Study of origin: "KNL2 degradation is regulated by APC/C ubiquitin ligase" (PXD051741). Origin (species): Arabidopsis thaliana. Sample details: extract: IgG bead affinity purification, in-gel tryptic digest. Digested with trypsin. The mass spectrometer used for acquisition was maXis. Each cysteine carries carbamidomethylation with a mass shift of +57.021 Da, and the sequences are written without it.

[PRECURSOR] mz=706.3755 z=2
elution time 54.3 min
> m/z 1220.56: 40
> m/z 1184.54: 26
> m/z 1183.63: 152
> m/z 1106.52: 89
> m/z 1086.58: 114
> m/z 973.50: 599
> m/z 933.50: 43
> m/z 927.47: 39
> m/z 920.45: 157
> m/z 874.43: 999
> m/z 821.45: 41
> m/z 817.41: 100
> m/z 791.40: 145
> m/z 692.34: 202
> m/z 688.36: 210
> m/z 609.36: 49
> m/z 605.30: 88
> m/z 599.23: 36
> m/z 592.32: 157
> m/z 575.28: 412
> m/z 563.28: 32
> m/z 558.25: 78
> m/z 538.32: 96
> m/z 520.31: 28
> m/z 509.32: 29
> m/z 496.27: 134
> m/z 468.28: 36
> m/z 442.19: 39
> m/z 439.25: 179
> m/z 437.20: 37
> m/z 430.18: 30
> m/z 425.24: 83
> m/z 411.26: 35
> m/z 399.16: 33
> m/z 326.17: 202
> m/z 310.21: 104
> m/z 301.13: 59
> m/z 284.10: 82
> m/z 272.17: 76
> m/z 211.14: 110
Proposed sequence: DLPLVGEIPSSER (prob. 99%)
Calculated mass: 1410.7355 Da; Precursor error: +0.7 ppm; Explained intensity: 72%; Bond coverage: 7 of 12; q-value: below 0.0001; Measured neutral mass: 1410.736 Da
Assignments:
m/z 575.28: y5+
m/z 688.36: y6+
m/z 817.41: y7+
m/z 874.43: y8+
m/z 973.50: y9+
m/z 1086.58: y10+
m/z 1183.63: y11+
m/z 592.32: y11++
m/z 326.17: b3+
m/z 439.25: b4+
m/z 538.32: b5+
m/z 558.25: y5-NH3+
m/z 520.31: b5-H2O+
m/z 411.26: a4+
m/z 211.14: int(LP)
m/z 310.21: int(PLV)
m/z 496.27: int(PLVGE)
m/z 609.36: int(PLVGEI)